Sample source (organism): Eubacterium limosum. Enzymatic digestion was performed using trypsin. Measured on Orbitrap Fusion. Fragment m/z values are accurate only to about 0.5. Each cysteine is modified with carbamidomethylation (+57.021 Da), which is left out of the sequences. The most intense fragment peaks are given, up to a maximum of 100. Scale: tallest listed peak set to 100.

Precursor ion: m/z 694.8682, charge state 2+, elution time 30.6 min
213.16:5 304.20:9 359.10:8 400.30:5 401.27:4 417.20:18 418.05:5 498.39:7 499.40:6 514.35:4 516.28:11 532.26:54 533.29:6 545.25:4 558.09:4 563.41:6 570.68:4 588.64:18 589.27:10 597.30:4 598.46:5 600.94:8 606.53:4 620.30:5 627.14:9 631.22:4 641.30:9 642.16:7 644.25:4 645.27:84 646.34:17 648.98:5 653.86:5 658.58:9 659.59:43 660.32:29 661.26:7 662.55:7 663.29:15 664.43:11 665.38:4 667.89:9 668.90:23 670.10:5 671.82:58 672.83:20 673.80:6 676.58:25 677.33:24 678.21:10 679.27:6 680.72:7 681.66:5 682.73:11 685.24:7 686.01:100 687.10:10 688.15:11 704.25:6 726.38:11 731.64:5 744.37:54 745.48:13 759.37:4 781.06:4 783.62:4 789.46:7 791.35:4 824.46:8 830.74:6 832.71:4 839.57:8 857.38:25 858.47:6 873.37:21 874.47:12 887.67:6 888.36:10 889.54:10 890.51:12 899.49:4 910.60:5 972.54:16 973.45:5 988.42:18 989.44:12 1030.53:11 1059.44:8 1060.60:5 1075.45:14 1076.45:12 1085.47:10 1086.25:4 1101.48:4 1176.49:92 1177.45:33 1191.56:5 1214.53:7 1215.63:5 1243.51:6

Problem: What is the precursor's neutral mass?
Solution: First m/z − 1.00728, then × 2: 1387.722 Da.

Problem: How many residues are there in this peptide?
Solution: It contains 12 residues.

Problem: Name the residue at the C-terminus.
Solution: R, arginine.

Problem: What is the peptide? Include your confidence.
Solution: VITSDEVLDLER (confidence 99%)

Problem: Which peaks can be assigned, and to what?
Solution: b2 = 213.16, y2 = 304.20, y3 = 417.20, y3 isotope = 418.05, b5 = 516.28, y4 = 532.26, y4 isotope = 533.29, y10++ = 588.64, y5 or b6 = 645.27, prec-H2O++ = 686.01, y6-H2O or b7-H2O = 726.38, y6 = 744.37, y6 isotope = 745.48, b8 = 857.38, b8 isotope = 858.47, y7 = 873.37, y7 isotope = 874.47, b9 = 972.54, b9 isotope = 973.45, y8 = 988.42, y8 isotope = 989.44, y9 = 1075.45, y9 isotope = 1076.45, b10 = 1085.47, y10 = 1176.49, y10 isotope = 1177.45, b11 = 1214.53, b11 isotope = 1215.63

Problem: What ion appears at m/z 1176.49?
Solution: The ion y10 gives the peak at m/z 1176.49; it corresponds to the last 10 residues (TSDEVLDLER), charge 1+.

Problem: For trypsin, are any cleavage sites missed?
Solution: No missed cleavages.

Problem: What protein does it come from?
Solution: Dihydrolipoyl dehydrogenase (lpdA, A0AAC9QSL9), residues 157 to 168.